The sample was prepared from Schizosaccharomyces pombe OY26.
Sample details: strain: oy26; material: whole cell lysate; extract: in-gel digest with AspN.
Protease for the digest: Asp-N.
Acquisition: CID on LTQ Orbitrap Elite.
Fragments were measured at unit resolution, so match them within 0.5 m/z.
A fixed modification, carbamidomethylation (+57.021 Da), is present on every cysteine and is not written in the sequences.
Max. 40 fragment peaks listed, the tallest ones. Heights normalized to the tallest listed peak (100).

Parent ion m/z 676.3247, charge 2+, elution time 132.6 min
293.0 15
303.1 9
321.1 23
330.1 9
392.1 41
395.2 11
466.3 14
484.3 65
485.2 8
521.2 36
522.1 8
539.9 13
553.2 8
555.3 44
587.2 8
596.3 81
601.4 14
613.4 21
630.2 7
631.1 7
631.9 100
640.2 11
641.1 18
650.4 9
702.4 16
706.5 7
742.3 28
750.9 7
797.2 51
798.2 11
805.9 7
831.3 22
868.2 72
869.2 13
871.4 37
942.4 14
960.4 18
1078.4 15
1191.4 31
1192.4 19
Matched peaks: b7 = 868.2 | y5 = 484.3 | b6 = 797.2 | y6 = 555.3 | b3 = 392.1 | b4 = 521.2 | b10 = 1191.4 | b2 = 321.1 | y8 = 831.3 | b10 iso1 = 1192.4 | y9 = 960.4 | y7 = 702.4 | b9 = 1078.4 | a2 = 293.0 | y9-H2O = 942.4 | y5-H2O = 466.3 | b7 iso1 = 869.2 | b6 iso1 = 798.2 | b2-H2O = 303.1 | b4 iso1 = 522.1 | y5 iso1 = 485.2
Assignment: [Acetyl]-DYAEEFAPIIAA
Posterior probability: 90%
Theoretical neutral mass: 1350.6343 Da | Mass error: +0.4 ppm | Matched intensity: 57% | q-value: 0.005 | Protein match: Aconitate hydratase, mitochondrial (SPAC24C9.06c, O13966) | Taxon: Schizosaccharomyces pombe